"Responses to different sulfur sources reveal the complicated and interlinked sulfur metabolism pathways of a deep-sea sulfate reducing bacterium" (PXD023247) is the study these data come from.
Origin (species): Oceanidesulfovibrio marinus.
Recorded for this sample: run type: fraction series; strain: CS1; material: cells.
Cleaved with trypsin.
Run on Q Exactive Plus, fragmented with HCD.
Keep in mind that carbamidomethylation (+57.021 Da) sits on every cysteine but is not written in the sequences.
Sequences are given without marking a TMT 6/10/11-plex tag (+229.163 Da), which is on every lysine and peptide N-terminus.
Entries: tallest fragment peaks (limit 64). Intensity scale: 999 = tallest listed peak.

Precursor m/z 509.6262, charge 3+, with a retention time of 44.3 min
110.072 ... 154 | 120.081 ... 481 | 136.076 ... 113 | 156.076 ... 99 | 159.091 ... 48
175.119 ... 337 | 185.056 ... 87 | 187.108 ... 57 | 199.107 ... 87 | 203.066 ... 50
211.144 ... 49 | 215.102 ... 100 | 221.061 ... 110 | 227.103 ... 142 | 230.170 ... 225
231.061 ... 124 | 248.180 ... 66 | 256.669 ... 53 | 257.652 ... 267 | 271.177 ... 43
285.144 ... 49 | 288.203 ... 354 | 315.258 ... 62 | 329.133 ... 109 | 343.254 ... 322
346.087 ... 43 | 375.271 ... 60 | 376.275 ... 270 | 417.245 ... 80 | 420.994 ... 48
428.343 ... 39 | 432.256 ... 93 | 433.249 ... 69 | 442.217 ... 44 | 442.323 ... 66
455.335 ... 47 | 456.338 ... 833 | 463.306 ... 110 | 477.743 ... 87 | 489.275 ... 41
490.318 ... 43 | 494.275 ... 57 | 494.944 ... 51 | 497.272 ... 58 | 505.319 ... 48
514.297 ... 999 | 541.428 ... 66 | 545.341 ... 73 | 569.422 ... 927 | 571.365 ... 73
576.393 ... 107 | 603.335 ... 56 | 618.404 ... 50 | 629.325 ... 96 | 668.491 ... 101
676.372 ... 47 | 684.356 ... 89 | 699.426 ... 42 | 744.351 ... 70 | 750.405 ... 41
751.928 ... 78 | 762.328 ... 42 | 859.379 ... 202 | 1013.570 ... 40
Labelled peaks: 175.12: y1, 187.11: internal-VD-28, 199.11: internal-PE-28, 203.07: internal-DD-28, 215.10: internal-VD, 227.10: internal-PE, 230.17: cleaved tag, 231.06: internal-DD, 257.65: y4^2, 271.18: y2-17, 288.20: y2, 315.26: a1, 343.25: b1, 346.09: internal-DDD, 417.25: y3, 428.34: a2, 456.34: b2, 497.27: y4-17, 514.30: y4, 541.43: a3, 569.42: b3, 629.33: y5, 668.49: b4, 744.35: y6, 859.38: y7, 1013.57: b7
Candidate: ILIVDDDPEIR
P(correct): 99%
Runners-up: none
PTMs: only the fixed ones | Species: Oceanidesulfovibrio marinus